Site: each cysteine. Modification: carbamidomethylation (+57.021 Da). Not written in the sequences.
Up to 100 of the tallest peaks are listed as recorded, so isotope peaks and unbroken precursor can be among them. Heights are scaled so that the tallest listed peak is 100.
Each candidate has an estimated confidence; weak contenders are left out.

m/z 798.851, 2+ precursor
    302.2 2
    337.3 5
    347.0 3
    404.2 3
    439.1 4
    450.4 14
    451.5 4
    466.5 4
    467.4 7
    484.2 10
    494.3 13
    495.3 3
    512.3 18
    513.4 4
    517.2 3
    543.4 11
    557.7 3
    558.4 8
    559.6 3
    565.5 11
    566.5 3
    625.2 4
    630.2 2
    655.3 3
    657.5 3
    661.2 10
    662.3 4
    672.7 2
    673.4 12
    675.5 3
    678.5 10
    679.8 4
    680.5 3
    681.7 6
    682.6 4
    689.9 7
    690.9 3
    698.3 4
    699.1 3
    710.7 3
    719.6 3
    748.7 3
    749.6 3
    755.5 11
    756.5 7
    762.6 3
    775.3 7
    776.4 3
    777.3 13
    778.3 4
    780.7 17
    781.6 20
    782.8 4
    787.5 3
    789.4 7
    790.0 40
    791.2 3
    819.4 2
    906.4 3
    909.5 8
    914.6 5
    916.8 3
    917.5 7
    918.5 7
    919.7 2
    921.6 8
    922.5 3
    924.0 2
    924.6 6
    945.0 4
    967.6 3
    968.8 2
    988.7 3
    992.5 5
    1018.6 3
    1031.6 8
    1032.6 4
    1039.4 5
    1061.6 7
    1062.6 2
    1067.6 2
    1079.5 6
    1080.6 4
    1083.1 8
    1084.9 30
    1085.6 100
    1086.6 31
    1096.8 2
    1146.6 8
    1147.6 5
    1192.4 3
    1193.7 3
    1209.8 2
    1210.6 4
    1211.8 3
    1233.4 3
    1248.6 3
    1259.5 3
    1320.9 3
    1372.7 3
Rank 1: FSGGYPALMDCMNK[Label:13C(6)]
Certainty: firm, 99%
PTMs: a heavy SILAC label on K14 | Chemical formula: C62[13C]6H103N17O21S3 | Intensity explained: 41% | Backbone bonds with an ion: 5 of 13 | Protein match: Protein NipSnap homolog 1 (Nipsnap1, O55125) | Location: 128-141 | Measured neutral mass: 1595.687 Da | Residues whose order the peaks leave open: F1-G4, P6-A7, L8-M9, C11-K14
Ions assigned: y9 (1085.6), parent-H2O++ (790.0), y9 M+1 (1086.6), b5 (512.3), y7-H2O++ (450.4), b5-H2O (494.3), y5 (673.4), y9++ (543.4), a5 (484.2), y4 (558.4), y7 (917.5), b9 (924.6), b5 M+1 (513.4), b5-H2O M+1 (495.3), b7 (680.5), b9-H2O (906.4), y4 M+1 (559.6), y10 (1248.6), y5-H2O (655.3), y9-H2O (1067.6)

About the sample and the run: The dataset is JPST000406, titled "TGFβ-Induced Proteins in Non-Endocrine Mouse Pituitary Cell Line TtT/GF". Sample source (organism): Mus musculus. Sample details: strain: TtT/GF; material: cultured cells; silac mix: vehicle (light) and SB431542 TGFβ receptor I inhibitor (heavy); fraction: fraction 8. Digest: trypsin. The peptides were measured on LTQ Orbitrap. Fragment tolerance: 0.5 m/z.